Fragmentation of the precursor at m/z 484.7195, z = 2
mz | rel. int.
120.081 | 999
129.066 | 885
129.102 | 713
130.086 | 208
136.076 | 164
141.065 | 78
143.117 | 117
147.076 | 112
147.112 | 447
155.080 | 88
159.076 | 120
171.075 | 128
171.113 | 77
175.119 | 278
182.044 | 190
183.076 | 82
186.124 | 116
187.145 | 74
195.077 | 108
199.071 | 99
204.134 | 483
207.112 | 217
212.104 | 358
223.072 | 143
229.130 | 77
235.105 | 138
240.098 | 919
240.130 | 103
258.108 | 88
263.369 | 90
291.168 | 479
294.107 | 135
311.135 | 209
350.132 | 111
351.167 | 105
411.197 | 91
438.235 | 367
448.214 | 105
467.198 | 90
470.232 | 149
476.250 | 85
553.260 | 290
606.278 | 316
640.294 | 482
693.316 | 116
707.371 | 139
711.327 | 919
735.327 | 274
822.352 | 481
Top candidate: EQASDFSGK (confidence 0.99)
Modified residues: none
Elemental formula: C40H61N11O17
Precursor error: -0.3 ppm
Matched intensity: 61%
Residues whose order the peaks leave open: E1-Q2
Fragment ions: 147.112 y1, 204.134 y2, 291.168 y3, 438.235 y4, 553.260 y5, 640.294 y6, 711.327 y7, 258.108 b2, 129.102 y1-H2O, 130.086 y1-NH3, 186.124 y2-H2O, 693.316 y7-H2O, 822.352 y8-NH3, 411.197 y8-H2O²⁺, 240.098 b2-H2O, 311.135 b3-H2O, 141.065 int AS-H2O, 159.076 int AS, 350.132 int SDF, 120.081 F immonium

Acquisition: In terms of species, the sample is from Arabidopsis thaliana. Proteins were digested with trypsin. Spectra from Orbitrap Exploris 480, fragmentation method HCD.